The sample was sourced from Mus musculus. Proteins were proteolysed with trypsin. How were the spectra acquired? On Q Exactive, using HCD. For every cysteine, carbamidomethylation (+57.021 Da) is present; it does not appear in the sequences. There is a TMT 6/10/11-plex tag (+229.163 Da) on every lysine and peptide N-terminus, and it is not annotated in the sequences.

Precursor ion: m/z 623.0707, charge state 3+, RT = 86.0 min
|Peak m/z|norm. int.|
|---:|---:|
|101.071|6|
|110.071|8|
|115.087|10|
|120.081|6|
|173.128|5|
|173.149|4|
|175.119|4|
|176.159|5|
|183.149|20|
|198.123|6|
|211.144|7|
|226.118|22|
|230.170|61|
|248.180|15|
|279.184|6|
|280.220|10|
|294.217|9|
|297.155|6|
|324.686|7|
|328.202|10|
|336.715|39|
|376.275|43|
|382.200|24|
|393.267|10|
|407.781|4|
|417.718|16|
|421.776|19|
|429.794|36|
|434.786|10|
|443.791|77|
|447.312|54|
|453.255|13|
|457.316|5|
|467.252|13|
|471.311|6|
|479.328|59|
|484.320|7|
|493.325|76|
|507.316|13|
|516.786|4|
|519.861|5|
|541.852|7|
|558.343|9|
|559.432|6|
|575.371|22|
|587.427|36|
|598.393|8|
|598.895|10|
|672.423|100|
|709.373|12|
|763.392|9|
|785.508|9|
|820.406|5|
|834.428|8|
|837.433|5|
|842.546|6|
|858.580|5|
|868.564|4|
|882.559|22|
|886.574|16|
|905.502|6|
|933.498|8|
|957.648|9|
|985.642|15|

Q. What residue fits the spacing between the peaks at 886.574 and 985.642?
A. Gap 99.068: valine (V), residue mass 99.068.

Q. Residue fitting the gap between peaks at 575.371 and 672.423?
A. Taking the difference yields 97.052, in agreement with proline (P), residue mass 97.053.

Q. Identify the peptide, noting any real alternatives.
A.
1. KPTTVPLPQAK - confident

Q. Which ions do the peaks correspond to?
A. 101.071 is immonium Q, 183.149 is PL-CO internal, 198.123 is PQ-CO internal, 211.144 is PL internal, 226.118 is PQ internal, 230.170 is intact tag, 294.217 is b(1)++, 297.155 is PQA internal, 328.202 is y(4)-NH3++, 336.715 is y(4)++, 376.275 is y(1), 393.267 is b(3)++, 434.786 is b(4)-H2O++, 443.791 is b(4)++, 447.312 is y(2), 484.320 is b(5)-H2O++, 493.325 is b(5)++, 541.852 is b(6)++, 558.343 is y(3)-NH3, 559.432 is a(1), 575.371 is y(3), 587.427 is b(1), 598.393 is b(7)++, 598.895 is b(7)++ 13C, 672.423 is y(4), 785.508 is y(5), 858.580 is a(4), 868.564 is b(4)-H2O, 882.559 is y(6), 886.574 is b(4), 957.648 is a(5), 985.642 is b(5)
Apparently also in the isolation window: RFDDAVVQSDMK [z=3] - 507.316 is y(2), 709.373 is y(4), 763.392 is b(4), 834.428 is b(5), 837.433 is y(5), 933.498 is b(6)